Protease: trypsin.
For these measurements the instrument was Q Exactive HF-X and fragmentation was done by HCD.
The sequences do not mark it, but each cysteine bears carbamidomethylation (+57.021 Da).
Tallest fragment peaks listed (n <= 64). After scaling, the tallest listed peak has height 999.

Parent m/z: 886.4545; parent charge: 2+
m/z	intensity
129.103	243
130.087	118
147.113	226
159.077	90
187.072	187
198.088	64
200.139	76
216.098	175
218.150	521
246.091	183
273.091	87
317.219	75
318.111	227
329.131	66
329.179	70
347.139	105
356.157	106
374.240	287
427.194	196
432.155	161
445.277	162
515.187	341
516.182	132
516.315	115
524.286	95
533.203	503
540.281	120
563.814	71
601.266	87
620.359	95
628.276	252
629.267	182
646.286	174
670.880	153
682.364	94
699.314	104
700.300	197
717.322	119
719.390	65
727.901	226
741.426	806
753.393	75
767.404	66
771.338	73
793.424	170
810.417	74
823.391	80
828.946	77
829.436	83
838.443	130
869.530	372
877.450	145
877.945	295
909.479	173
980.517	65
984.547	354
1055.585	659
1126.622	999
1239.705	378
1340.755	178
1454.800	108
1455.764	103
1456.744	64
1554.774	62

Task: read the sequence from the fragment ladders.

With m/z 886.4545 and charge 2+, the precursor has a neutral mass of 1770.894 Da.

y series (read from the C-terminus; start 19.018, water plus a proton):
y1 147.113: +128.095 = K
y2 218.150: +71.037 = A
y3 317.219: +99.069 = V
y4 374.240: +57.021 = G
y5 445.277: +71.037 = A
y6 516.315: +71.038 = A
y8 741.426: +225.111 = perhaps P + Q (order unknown)
y10 984.547: +243.121 = perhaps D + K, or R + S (order unknown)
y11 1055.585: +71.038 = A
y12 1126.622: +71.037 = A
y13 1239.705: +113.083 = L/I
y14 1340.755: +101.050 = T
y15 1454.800: +114.045 = N
The last y ion falls 317.10 short of MH+, which corresponds to perhaps M + W (order unknown)

For the b series, read from the N-terminus and start from a proton (1.007):
b? 187.072: +186.065 = perhaps W, or A + D, or E + G (order unknown)
b? 318.111: +131.039 = M
b? 432.155: +114.044 = N
b? 533.203: +101.048 = T
b? 646.286: +113.083 = L/I
b? 717.322: +71.036 = A

So far the sequence reads (186.065 Da)MNTLAA(243.121 Da)(225.111 Da)AAGVAK, with masses in place of the unread parts. I and L are not distinguished.

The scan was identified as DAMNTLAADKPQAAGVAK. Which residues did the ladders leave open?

DA weighs 186.064, for the gap of 186.065.
DK weighs 243.122, for the gap of 243.121.
PQ weighs 225.111, for the gap of 225.111.
Its calculated mass is 1770.893 Da, and the precursor gives 1770.894.

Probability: 0.99
Fragment matches: [(1126.622, "y12"), (741.426, "y8"), (1055.585, "y11"), (218.150, "y2"), (533.203, "b5"), (1239.705, "y13"), (984.547, "y10"), (515.187, "b5-H2O"), (877.945, "p-NH3(2+)"), (374.240, "y4"), (628.276, "b6-H2O"), (129.103, "y1-H2O"), (318.111, "b3"), (147.113, "y1"), (727.901, "y15(2+)"), (700.300, "b7-NH3"), (187.072, "b2"), (246.091, "internal MN"), (1340.755, "y14"), (216.098, "internal NT"), (646.286, "b6"), (793.424, "y16(2+)"), (445.277, "y5"), (432.155, "b4"), (670.880, "y14(2+)"), (877.450, "p-H2O(2+)"), (717.322, "b7"), (130.087, "y1-NH3"), (516.315, "y6"), (1454.800, "y15"), (347.139, "internal MNT"), (699.314, "b7-H2O"), (620.359, "y13(2+)"), (524.286, "internal PQAAGV"), (159.077, "a2"), (828.946, "y17(2+)"), (200.139, "y2-H2O"), (317.219, "y3"), (771.338, "b8-NH3"), (563.814, "y12(2+)"), (329.179, "internal NTL"), (719.390, "y15-NH3(2+)"), (198.088, "internal NT-H2O")]